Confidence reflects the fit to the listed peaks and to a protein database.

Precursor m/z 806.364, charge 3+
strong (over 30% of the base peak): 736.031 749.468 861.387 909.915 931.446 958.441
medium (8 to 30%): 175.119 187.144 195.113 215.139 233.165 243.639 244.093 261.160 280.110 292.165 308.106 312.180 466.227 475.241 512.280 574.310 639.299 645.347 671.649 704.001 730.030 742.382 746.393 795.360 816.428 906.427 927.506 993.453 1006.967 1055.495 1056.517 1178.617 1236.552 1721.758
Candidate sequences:
  FC[+57.0215]PPPPPPYQN[+0.9840]QSTC[+57.0215]AVYHR 0.55
  FC[+57.0215]PPPPPPYQNQ[+0.9840]STC[+57.0215]AVYHR 0.35
Positional isomers that this scan does not fully resolve.
Protein's organism: Homo sapiens
Labelled peaks for the first candidate:
* 175.119 = y1
* 195.113 = int. PP
* 244.093 = int. QN[+0.9840]
* 280.110 = a2
* 292.165 = int. PPP
* 308.106 = b2
* 312.180 = y2
* 475.241 = y3
* 574.310 = y4
* 645.347 = y5
* 671.649 = y17+++
* 704.001 = y18+++
* 861.387 = y14++
* 906.427 = y7
* 909.915 = y15++
* 958.441 = y16++
* 993.453 = y8
* 1006.967 = y17++
* 1055.495 = y18++
* 1236.552 = y10
* 1721.758 = y14

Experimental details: Organism(s): Homo sapiens. Experimental condition: material: lung tissue; clinical group: lung adenocarcinoma tumor; method: nanoLC-MS/MS, Q Exactive Plus, data-dependent, label-free. The digestion used trypsin. These are HCD spectra.